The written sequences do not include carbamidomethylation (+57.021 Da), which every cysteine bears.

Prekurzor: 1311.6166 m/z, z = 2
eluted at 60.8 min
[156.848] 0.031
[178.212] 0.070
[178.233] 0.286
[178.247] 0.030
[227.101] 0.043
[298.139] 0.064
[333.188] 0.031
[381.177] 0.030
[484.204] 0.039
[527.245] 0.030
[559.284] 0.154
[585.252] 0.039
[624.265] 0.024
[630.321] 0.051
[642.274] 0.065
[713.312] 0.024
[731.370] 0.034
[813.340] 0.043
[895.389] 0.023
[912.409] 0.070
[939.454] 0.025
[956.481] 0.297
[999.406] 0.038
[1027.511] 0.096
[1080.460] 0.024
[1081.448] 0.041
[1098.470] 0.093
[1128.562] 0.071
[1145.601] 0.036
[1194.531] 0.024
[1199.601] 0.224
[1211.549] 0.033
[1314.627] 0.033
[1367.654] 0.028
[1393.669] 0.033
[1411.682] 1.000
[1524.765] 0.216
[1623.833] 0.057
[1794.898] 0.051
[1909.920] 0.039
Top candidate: ADPEATQDGNVIPDATAPQTAPEASR (prob. 99%)
Monoisotopic mass: 2621.2205 Da
Error: -0.7 ppm
Share of listed intensity explained: 82%
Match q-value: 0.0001
Residues the ladder does not order: A1-A5, G9-N10, P18-Q19, P22-E23, A24-R26
Peaks accounted for:
- 333.19: y3
- 559.28: y5
- 630.32: y6
- 731.37: y7
- 956.48: y9
- 1027.51: y10
- 1128.56: y11
- 1199.60: y12
- 1314.63: y13
- 1411.68: y14
- 1524.77: y15
- 1623.83: y16
- 1794.90: y18
- 1909.92: y19
- 484.20: b5
- 585.25: b6
- 713.31: b7
- 999.41: b10
- 1098.47: b11
- 1211.55: b12
- 939.45: y9-17
- 1393.67: y14-18
- 1080.46: b11-18
- 1081.45: b11-17
- 1194.53: b12-17
- 227.10: int(PE)
- 298.14: int(PEA)
- 527.25: int(PEATQ)
- 642.27: int(PEATQD)

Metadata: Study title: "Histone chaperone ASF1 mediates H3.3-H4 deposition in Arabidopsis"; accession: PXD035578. The biological material was derived from Arabidopsis thaliana. Co-immunoprecipitation of epitope-tagged ASF1 from young inflorescences; urea digestion with Lys-C and trypsin; C18 desalting; 140 min nano-LC gradient on an in-house ReproSil C18 column; Orbitrap Fusion/Lumos MS/MS. Sample details: strain: Col-0; method: IP-MS, 140 min gradient, Orbitrap. Protein cleavage by trypsin. For these spectra the fragmentation method was HCD.